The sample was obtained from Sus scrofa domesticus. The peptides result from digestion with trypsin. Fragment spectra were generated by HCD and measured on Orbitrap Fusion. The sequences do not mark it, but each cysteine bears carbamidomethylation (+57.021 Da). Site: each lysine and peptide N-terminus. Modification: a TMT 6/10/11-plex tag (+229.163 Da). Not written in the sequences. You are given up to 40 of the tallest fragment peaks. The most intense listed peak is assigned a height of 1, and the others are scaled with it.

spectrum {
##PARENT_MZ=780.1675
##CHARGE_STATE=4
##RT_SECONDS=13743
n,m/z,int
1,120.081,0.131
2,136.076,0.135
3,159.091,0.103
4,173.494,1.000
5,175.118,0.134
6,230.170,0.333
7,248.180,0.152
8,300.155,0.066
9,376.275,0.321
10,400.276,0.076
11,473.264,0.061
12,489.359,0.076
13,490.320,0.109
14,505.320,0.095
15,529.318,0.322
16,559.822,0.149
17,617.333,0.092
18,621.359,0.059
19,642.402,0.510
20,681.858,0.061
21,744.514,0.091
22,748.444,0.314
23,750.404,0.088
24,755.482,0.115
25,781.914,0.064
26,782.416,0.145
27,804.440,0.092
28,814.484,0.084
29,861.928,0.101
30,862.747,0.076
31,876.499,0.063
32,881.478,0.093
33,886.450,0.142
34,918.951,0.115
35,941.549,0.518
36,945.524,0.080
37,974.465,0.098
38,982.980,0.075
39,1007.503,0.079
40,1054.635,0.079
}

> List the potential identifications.
AVELLADIVQNCSLEDSQIEKER [near certain]

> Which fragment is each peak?
| m/z | ion |
|---|---|
| 941.55 | b7 |
| 642.40 | b4 |
| 230.17 | intact tag |
| 529.32 | b3 |
| 559.82 | y7^2+ |
| 175.12 | y1 |
| 755.48 | b5 |
| 918.95 | y13^2+ |
| 861.93 | y12^2+ |
| 974.47 | y14-17^2+ |
| 617.33 | y8^2+ |
| 1054.64 | b8 |
| 400.28 | b2 |
| 982.98 | y14^2+ |
| 300.16 | internal LAD |
| 781.91 | y11^2+ |
| 681.86 | y9^2+ |